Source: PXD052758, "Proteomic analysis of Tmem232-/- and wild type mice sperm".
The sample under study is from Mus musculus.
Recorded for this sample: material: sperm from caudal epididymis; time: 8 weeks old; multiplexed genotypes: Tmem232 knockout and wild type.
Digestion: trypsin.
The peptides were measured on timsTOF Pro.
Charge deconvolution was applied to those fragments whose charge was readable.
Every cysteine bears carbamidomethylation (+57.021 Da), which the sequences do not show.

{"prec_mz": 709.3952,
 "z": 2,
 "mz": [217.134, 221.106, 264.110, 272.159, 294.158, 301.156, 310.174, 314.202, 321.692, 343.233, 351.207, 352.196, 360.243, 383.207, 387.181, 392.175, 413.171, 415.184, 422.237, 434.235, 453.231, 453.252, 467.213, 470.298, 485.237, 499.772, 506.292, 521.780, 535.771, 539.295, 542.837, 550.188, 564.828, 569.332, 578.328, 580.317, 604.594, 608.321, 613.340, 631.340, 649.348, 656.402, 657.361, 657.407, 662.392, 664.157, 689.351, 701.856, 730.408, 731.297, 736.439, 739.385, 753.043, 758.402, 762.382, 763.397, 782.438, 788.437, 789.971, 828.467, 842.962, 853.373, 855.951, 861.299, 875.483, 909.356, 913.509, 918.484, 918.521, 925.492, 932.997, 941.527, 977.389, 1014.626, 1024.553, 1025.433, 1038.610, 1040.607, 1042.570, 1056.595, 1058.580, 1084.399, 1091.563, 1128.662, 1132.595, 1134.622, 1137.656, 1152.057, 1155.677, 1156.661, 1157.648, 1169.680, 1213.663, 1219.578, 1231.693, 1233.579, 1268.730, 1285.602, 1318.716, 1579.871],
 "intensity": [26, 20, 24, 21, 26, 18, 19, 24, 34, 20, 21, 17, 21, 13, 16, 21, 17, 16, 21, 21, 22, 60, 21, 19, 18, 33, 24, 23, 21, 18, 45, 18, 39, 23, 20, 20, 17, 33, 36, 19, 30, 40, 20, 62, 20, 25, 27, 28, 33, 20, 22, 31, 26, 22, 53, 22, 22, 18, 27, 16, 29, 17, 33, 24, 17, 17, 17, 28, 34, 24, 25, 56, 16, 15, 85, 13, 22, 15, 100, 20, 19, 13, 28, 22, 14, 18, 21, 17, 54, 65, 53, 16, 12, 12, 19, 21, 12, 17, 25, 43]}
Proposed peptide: VSVTIRPGMTLLM - confident, 99%
Calculated mass: 1416.7833 Da; Bond coverage: 10 of 12; Peptide ends: one end was not made by the enzyme
Annotation:
521.780	b10 2+
569.332	b11-H2O 2+
578.328	b11 2+
608.321	y5
656.402	b6
736.439	b7-NH3
762.382	y7
918.484	y8
941.527	b9
1024.553	b10-H2O
1042.570	b10
1132.595	y10
1137.656	b11-H2O
1155.677	b11
1213.663	y11-H2O
1231.693	y11
1268.730	b12
1318.716	y12